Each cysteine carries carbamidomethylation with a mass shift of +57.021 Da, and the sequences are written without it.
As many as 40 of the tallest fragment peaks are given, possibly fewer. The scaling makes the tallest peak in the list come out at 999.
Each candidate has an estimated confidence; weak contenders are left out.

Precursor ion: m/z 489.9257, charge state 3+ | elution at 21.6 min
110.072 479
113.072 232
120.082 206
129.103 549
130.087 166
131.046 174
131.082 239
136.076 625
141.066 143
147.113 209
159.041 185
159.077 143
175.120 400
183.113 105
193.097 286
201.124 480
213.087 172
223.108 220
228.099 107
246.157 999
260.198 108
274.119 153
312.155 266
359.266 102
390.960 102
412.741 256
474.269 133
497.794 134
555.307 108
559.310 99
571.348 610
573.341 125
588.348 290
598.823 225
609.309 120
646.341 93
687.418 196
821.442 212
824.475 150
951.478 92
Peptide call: (carb)-DLSDGIHVVKDAR, 99%
Modifications: carbamylation on the N-terminus | Elemental formula: C61H102N20O22 | Calculated mass: 1466.7478 Da | Share of listed intensity explained: 37% | Bonds covered: 9 of 12 | Source protein: Cytoskeleton-associated protein 4 (CKAP4, Q07065) | Residues: 214-226 | Organism: Homo sapiens
Fragment annotation: imm(H) at 110.07, a1 at 131.05, b1 at 159.04, y1 at 175.12, y2 at 246.16, y7++ at 412.74, y9++ at 497.79, y10++ at 555.31, y5 at 588.35, y11++ at 598.82, y6 at 687.42, y7 at 824.48

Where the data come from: This one is from Homo sapiens. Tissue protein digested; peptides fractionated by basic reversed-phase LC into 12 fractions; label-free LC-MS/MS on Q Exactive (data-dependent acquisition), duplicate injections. Conditions of this sample: material: lung tissue; clinical group: lung squamous cell carcinoma tumor; method: label-free LC-MS/MS, Q Exactive, basic reversed-phase fractionation; fraction: bRPLC fraction 08. The digesting enzyme was trypsin. Fragmentation: HCD.